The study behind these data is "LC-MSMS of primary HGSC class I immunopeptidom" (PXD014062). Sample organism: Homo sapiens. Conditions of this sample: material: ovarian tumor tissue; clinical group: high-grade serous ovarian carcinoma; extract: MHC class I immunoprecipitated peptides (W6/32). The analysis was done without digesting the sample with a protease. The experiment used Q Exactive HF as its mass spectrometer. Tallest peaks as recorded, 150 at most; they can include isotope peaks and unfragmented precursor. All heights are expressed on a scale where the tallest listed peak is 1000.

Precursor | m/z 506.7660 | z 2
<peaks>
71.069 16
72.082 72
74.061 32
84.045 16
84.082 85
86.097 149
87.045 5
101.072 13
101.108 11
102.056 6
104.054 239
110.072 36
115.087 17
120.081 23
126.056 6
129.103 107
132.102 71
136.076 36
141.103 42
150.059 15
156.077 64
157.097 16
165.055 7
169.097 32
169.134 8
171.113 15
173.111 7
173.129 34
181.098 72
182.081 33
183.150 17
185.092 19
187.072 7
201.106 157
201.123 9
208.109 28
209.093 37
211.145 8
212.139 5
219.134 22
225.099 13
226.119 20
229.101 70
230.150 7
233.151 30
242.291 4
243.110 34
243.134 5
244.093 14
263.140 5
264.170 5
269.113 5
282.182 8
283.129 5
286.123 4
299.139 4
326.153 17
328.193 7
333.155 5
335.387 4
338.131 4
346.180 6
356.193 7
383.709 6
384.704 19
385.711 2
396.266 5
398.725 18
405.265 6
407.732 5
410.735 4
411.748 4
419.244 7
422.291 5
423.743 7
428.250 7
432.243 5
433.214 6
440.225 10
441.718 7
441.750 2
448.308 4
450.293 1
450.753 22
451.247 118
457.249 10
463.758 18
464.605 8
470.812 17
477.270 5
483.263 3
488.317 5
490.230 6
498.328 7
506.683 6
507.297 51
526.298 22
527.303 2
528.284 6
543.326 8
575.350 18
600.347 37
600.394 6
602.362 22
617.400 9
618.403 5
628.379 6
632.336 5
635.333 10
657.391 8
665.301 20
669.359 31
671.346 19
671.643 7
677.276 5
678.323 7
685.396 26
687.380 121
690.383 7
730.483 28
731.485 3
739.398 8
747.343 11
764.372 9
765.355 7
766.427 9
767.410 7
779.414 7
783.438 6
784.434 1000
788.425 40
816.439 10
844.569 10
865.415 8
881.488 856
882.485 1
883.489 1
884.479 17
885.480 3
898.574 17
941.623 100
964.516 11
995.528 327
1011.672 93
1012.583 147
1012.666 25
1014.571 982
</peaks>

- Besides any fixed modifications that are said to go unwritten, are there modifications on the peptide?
  No, none to report.

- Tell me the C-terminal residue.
  It is leucine or isoleucine (L/I).

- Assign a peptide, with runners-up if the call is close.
    MPPSGPRGTL: 99%

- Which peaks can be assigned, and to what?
  132.102: y1
233.151: y2
543.326: y5
600.347: y6
687.380: y7
784.434: y8
881.488: y9
229.101: b2
326.153: b3
526.298: y5-NH3
766.427: y8-H2O
767.410: y8-NH3
432.243: y9-H2O++
201.106: a2
157.097: internal-PS-CO
185.092: internal-PS
74.061: Imm-T
86.097: Imm-L/I
104.054: Imm-M
527.303: y5-NH3 M+1
882.485: y9 M+1

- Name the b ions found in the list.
  b2 and b3.

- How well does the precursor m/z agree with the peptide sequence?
  Using the theoretical m/z of 506.7659, one obtains an error of +0.3 ppm.

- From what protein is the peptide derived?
  Nucleobindin-1 (NUCB1, Q02818), residues 1 to 10.